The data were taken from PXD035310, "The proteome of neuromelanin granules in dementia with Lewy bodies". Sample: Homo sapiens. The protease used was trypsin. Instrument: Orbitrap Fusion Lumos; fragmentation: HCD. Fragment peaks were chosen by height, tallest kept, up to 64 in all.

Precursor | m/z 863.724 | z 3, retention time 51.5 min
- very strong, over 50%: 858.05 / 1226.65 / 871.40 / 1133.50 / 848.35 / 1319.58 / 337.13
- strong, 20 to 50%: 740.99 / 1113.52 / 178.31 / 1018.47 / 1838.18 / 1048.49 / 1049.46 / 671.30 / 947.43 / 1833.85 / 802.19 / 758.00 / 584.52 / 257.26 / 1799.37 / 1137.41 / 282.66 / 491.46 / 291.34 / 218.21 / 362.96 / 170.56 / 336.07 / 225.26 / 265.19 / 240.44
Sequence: (+57.02)-C(+57.02)FEKNEAIQAAHDAVAQEGQC(+57.02)R
Assignment confidence: 15%
Other contenders: C(+57.02)FE(+57.02)KNEAIQAAHDAVAQEGQC(+57.02)R [10%]; another sequence or form [75%]
The doubt is over which residue is modified.
Matched peaks (first sequence): y7 (848.35) | y8 (947.43) | y9 (1018.47) | y10 (1133.50) | y12²⁺ (671.30) | y19²⁺ (1048.49) | b8 (1049.46) | b15²⁺ (871.40) | a2 (337.13) | precursor-NH3³⁺ (858.05)